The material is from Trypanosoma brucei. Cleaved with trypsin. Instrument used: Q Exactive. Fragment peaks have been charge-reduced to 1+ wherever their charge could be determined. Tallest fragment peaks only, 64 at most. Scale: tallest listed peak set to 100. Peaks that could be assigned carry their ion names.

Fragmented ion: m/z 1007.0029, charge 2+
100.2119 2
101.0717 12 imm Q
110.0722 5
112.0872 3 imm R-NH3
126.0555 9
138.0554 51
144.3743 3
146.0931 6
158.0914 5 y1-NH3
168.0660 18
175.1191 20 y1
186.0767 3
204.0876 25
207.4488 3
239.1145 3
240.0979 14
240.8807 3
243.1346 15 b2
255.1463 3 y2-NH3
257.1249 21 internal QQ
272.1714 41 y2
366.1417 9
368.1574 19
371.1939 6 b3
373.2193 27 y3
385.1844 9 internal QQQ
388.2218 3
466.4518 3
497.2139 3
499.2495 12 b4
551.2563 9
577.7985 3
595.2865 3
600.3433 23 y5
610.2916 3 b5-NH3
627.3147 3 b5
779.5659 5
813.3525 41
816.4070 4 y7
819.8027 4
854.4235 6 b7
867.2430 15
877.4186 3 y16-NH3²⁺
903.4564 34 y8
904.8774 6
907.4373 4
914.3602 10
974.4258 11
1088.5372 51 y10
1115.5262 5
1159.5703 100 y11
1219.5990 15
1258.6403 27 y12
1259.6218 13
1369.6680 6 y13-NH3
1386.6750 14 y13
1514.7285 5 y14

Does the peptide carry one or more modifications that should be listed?
Modifications to report: none.

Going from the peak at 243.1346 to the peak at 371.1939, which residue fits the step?
Observed difference: 128.0593. Matching residue: glutamine (Q). Residue mass: 128.0586.

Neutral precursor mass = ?
Using (m/z − 1.00728) × 2, the mass is 2011.991 Da.

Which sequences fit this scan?
LEQQQQVAGQSTDNLTPR - confident, 99%

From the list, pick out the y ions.
y1, y2, y3, y5, y7, y8, y10, y11, y12, y13 and y14.

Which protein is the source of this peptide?
Uncharacterized protein (Tb11.02.0980, Q386G2), residues 482 to 499.